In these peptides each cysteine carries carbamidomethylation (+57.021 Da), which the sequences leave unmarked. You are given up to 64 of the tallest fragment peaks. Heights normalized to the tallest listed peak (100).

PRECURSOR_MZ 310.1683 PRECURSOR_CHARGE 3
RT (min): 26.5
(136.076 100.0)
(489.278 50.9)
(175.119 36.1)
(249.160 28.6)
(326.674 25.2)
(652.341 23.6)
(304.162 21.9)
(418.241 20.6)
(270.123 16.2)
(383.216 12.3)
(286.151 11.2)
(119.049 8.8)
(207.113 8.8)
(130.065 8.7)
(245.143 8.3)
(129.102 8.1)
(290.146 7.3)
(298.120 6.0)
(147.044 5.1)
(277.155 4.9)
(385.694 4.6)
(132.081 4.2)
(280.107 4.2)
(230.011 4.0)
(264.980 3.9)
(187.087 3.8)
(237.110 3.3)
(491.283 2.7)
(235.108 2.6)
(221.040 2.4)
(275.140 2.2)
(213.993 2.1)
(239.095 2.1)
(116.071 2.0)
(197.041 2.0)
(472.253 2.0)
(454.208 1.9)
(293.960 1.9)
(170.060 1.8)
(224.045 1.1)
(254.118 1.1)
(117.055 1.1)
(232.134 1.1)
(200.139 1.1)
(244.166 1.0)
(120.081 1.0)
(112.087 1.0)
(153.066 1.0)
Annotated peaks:
| m/z | ion |
|---|---|
| 175.119 | y1 +R |
| 290.146 | y2 +D |
| 418.241 | y3 +K |
| 489.278 | y4 +A |
| 245.143 | y4^2 |
| 652.341 | y5 +Y |
| 326.674 | y5^2 |
| 383.216 | y6^2 +I |
| 277.155 | b2 +YI |
| 472.253 | y4-NH3 |
| 249.160 | a2 |
| 304.162 | parent-H2O^3 |
| 200.139 | int. AK |
| 207.113 | int. YA-CO |
| 235.108 | int. YA |
| 112.087 | imm R-NH3 |
| 136.076 | imm Y |
Candidate: YIYAKDR
Assignment confidence: confident, 99%
Elemental formula: C43H65N11O12 | Calculated monoisotopic mass: 927.4814 Da | Precursor error: +1.8 ppm | Matched intensity: 75% | Order taken from the database: none

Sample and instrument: Origin (species): Homo sapiens. The peptides result from digestion with trypsin. These are HCD spectra.